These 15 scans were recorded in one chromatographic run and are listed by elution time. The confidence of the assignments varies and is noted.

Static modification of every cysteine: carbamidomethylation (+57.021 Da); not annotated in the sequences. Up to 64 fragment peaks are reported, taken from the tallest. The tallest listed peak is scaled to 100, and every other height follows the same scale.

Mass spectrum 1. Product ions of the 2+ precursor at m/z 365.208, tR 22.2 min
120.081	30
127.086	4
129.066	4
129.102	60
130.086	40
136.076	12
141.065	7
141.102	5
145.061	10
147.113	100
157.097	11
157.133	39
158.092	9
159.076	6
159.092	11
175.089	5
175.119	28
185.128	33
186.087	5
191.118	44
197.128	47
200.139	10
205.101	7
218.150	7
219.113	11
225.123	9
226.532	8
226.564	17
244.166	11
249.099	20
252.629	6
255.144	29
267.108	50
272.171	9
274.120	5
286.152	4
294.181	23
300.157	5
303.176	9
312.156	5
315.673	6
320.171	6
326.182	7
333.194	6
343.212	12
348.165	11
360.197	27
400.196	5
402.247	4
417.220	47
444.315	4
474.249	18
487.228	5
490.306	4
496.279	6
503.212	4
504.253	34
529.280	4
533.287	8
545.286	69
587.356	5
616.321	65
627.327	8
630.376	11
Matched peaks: -
Best hit: unknown

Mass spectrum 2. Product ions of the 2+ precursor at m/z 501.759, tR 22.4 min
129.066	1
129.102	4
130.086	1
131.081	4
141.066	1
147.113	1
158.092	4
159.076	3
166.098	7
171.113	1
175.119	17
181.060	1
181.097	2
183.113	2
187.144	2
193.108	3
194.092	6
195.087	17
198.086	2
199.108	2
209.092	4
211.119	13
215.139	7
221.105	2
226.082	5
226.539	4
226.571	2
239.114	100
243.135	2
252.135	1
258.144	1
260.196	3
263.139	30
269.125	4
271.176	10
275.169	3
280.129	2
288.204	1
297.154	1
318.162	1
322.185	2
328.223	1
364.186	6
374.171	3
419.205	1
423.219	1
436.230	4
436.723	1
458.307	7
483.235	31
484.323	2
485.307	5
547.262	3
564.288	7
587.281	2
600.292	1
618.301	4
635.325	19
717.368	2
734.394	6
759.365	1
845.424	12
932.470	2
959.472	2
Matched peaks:
y1+ +R: 175.12
y2+ +L: 288.20
b5+: 600.29
y1-NH3+: 158.09
y2-NH3+: 271.18
a3+: 328.22
Best hit: LLEDEDLR [35%]

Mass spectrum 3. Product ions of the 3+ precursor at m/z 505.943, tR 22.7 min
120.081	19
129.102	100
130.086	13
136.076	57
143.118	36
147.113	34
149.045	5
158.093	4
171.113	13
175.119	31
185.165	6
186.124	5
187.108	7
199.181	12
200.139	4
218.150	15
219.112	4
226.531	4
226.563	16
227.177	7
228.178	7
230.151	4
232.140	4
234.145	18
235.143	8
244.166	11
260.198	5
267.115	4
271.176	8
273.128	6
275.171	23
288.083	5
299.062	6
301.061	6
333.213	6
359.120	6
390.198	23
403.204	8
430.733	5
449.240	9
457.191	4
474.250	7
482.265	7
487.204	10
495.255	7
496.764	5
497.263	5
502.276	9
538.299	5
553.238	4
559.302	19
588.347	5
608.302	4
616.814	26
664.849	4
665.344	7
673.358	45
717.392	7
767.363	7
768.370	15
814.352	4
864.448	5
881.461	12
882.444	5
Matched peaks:
y1+ +R: 175.12
y7++: 430.73
y8++ +E: 495.26
y9++ +K: 559.30
y10++ +D: 616.81
y11++ +L: 673.36
y11+++: 449.24
y12+++ +V: 482.27
b2+ +AV: 171.11
y1-NH3+: 158.09
y10-NH3++: 608.30
y11-NH3++: 664.85
b7-NH3+: 768.37
a2+: 143.12
Best hit: AVLDKEEGLRTER [95%]

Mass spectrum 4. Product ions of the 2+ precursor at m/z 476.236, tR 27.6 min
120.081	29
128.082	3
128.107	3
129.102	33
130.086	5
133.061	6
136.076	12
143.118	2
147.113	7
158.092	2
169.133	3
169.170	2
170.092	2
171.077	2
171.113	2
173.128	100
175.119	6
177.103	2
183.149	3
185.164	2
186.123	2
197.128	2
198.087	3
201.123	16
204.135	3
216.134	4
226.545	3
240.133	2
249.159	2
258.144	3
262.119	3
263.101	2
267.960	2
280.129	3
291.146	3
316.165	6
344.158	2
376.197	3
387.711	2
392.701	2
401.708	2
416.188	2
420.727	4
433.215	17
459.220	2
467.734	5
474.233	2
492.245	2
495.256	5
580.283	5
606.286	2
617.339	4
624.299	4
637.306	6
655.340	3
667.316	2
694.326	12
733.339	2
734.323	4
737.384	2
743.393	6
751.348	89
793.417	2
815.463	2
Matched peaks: -
Best hit: unknown

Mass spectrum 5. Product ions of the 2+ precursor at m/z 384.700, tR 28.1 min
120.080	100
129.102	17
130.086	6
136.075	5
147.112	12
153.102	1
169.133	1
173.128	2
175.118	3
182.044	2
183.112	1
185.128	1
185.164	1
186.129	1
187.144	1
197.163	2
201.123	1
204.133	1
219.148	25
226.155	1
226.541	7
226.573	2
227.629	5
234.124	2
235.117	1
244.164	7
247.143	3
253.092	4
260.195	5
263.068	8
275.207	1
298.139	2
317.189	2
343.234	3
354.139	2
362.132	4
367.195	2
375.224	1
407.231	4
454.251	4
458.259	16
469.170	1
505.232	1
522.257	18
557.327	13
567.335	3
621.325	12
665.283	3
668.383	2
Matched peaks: -
Best hit: no peptide assigned

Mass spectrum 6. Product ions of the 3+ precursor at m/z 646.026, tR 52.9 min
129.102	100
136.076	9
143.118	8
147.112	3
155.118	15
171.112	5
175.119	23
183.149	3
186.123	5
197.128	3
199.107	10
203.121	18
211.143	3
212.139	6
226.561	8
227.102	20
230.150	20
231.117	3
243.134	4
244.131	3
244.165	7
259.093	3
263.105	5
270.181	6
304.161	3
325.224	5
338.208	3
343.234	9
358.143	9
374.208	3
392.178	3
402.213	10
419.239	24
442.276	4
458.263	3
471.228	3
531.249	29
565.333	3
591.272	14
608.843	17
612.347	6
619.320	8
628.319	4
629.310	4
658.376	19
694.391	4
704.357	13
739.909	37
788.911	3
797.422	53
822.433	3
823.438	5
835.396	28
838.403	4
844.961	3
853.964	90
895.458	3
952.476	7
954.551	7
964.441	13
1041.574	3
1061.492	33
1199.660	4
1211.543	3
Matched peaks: -
Best hit: no confident match
Some peaks fit a peptide that may have been co-isolated: VMPEMLSAEER [z=2] - y1+ 175.12, b2+ 231.12, y2+ 304.16, y5+ 591.27, y6+ 704.36, y7+ 835.40, y8+ 964.44, y9+ 1061.49

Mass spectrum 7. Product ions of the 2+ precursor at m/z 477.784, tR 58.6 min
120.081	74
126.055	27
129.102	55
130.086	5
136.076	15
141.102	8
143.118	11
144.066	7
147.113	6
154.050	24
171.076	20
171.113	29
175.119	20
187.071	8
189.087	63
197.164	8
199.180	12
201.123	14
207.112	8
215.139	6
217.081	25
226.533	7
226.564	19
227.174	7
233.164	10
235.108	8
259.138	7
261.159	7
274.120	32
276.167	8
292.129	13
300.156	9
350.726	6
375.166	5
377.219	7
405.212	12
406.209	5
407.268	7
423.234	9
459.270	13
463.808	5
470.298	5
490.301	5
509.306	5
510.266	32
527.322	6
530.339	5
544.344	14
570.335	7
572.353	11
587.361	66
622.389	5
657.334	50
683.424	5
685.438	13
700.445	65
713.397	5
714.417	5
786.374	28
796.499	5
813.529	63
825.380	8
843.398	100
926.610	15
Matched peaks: -
Best hit: unassigned
Some peaks fit a peptide that may have been co-isolated: SEGSFILLGQVRK [z=3] - y1+ 147.11, b2+ 217.08, y4+ 530.34, y5+ 587.36, y6+ 700.45, y7+ 813.53, y8+ 926.61

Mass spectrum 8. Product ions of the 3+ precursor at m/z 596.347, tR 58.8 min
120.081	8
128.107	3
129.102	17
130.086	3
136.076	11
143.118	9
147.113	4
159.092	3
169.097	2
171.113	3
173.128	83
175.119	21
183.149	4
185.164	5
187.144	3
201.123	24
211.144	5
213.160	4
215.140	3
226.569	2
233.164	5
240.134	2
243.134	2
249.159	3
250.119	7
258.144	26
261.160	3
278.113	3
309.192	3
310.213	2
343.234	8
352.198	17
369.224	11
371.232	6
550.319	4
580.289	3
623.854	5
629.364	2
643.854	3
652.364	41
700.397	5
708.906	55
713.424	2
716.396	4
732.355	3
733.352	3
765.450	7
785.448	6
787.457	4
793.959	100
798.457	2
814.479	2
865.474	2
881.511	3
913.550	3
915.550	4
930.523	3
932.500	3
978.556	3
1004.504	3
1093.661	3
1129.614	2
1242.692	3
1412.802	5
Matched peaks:
y1+ +R: 175.12
y10++: 550.32
y11++ +F: 623.85
y12++ +G: 652.36
y13++ +I: 708.91
y14++ +I: 765.45
y15++ +G: 793.96
b2+ +TV: 201.12
b3+ +G: 258.14
b4+ +I: 371.23
y7-NH3+: 798.46
y12-NH3++: 643.85
y13-NH3++: 700.40
y15-NH3++: 785.45
b3-H2O+: 240.13
a2+: 173.13
a4+: 343.23
int(GI-CO): 143.12
int(GI): 171.11
imm(F): 120.08
Best hit: TVGIIGFGNIGREVAKR [90%]
Organism: Fervidobacterium pennivorans

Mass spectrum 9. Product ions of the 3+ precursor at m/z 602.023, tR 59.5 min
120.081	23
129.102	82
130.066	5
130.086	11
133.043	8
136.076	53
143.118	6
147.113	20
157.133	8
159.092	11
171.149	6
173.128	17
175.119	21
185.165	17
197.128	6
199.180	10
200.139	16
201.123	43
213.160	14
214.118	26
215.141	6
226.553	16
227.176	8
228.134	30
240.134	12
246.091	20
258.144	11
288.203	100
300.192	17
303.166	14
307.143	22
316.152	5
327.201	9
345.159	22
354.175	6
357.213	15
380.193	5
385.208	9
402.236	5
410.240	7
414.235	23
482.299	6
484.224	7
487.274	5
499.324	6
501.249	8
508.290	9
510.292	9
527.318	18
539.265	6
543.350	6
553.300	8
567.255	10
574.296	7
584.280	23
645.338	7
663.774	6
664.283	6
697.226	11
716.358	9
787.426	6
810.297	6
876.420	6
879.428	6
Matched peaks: -
Best hit: unassigned

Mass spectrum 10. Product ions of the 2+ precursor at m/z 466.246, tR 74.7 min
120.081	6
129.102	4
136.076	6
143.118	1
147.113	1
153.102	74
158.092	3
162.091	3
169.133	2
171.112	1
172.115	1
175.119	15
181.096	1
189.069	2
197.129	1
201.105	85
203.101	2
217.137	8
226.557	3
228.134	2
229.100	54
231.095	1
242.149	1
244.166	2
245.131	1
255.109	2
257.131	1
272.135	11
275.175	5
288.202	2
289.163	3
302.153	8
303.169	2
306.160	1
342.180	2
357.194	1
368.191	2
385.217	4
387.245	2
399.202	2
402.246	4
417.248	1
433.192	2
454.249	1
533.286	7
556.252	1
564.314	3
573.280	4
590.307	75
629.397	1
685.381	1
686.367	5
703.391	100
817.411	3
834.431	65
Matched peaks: -
Best hit: no peptide assigned

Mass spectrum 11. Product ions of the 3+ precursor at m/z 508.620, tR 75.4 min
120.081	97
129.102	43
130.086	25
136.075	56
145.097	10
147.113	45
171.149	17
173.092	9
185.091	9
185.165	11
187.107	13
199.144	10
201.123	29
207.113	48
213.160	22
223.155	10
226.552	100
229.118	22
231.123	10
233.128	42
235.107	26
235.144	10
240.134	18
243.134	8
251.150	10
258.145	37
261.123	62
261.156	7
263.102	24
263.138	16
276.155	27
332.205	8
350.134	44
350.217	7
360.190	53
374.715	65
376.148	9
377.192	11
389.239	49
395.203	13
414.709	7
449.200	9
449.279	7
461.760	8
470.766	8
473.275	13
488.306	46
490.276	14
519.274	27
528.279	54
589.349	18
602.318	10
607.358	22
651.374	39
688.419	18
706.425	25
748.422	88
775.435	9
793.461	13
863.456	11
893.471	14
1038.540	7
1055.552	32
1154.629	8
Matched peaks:
y1+ +K: 147.11
y7+: 893.47
b2+ +AT: 173.09
y1-H2O+: 129.10
y1-NH3+: 130.09
a2+: 145.10
imm(F): 120.08
Best hit: ATVVFLDINEFKK [45%]

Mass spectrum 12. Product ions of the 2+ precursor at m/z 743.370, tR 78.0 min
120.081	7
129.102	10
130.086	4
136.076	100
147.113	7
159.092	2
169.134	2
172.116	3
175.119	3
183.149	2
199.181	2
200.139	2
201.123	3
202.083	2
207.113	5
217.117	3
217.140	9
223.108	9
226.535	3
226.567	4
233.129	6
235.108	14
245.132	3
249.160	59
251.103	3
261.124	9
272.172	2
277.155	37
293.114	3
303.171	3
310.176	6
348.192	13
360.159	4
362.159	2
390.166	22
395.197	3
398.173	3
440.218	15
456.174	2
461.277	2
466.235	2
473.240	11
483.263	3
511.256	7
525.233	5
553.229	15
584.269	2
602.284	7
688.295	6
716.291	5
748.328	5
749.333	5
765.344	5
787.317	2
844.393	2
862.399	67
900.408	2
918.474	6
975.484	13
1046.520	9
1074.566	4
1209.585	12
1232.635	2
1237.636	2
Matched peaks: -
Best hit: unassigned

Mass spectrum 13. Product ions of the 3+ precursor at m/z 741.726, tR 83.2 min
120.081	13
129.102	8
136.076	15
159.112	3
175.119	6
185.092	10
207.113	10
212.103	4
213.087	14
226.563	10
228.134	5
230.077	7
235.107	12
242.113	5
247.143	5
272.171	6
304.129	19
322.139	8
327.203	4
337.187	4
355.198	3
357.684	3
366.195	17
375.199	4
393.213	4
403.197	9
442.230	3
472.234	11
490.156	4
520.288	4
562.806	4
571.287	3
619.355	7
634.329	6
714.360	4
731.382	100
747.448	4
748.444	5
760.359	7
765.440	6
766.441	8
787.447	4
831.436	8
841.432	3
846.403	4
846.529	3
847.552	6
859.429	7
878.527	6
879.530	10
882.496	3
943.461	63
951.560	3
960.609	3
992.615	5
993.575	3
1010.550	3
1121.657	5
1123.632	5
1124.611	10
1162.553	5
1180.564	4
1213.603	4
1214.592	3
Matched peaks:
y7+: 882.50
y8+ +Q: 1010.55
y9+ +L: 1123.63
y14++: 841.43
b2+ +LN: 228.13
b11+: 1213.60
y1-H2O+: 129.10
imm(Y): 136.08
Best hit: LNNVTGEMLQLQTEITKYK [55%]

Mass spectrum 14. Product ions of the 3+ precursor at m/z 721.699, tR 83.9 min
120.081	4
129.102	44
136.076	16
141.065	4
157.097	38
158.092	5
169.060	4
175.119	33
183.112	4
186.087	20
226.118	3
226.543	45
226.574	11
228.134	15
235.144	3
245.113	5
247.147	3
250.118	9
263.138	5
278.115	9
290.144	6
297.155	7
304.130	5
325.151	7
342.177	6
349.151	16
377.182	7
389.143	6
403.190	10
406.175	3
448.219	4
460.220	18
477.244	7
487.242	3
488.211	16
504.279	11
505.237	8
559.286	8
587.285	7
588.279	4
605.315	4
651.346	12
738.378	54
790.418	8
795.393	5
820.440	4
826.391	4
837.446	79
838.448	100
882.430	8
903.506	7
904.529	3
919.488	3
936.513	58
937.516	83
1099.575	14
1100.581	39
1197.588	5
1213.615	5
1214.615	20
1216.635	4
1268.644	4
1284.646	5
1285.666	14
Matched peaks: -
Best hit: unknown
Some peaks fit a peptide that may have been co-isolated: GVANYVVSFTLDR [z=2] - b2+ 157.10, y1+ 175.12, b3+ 228.13, y2+ 290.14, b4+ 342.18, y4+ 504.28, b5+ 505.24, y5+ 651.35, y6+ 738.38, y7+ 837.45, y8+ 936.51, y9+ 1099.58, y10+ 1213.62

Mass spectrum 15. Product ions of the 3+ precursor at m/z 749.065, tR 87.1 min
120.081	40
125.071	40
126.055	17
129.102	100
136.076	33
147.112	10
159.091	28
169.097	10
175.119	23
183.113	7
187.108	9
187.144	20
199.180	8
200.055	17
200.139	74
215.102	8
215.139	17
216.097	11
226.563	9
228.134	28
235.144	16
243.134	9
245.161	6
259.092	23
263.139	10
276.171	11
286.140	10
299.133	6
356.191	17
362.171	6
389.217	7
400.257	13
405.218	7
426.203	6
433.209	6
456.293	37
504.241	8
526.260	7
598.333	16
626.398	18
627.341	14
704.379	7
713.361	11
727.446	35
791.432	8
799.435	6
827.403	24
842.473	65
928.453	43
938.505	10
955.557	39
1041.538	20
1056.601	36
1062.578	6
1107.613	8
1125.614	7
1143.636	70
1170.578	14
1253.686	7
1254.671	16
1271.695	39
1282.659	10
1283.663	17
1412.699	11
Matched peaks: -
Best hit: no reliable match

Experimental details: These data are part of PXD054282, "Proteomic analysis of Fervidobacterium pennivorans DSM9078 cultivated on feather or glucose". Species sampled: Fervidobacterium pennivorans DSM 9078. Experimental condition: strain: DSM 9078; genome: CP003260. Digested with trypsin. Instrument | Orbitrap Exploris 480.